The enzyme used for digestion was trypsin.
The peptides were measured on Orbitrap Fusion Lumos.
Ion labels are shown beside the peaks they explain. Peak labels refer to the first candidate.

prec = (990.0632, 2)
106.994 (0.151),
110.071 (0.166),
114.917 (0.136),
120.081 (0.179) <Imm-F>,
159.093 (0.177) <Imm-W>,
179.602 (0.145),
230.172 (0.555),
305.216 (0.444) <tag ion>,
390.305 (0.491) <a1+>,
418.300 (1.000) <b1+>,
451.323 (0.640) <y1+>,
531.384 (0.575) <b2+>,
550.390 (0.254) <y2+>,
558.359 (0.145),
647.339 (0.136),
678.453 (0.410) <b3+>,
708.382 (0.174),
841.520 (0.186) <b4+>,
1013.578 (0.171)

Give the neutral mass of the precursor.
1978.112 Da, i.e. (m/z − 1.00728) × 2.

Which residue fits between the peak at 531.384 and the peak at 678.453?
The observed gap, 147.069, agrees with the residue mass of phenylalanine (F), 147.068.

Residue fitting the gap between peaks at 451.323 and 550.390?
The gap comes to 99.067. The residue that fits is valine (V), residue mass 99.068.

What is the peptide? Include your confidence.
- (+304.21)-IIFYGDETWVK(+304.21) [0.99]

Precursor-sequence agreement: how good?
theoretical_mz=990.0603; error=+2.9 ppm.

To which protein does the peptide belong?
Phosphatidylinositol glycan anchor biosynthesis, class G (Pigg, D3Z3Y1), residues 158 to 168.

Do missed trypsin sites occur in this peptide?
No site was missed.

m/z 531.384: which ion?
The signal at m/z 531.384 is annotated b2+: the first 2 residues (II), charge 1+.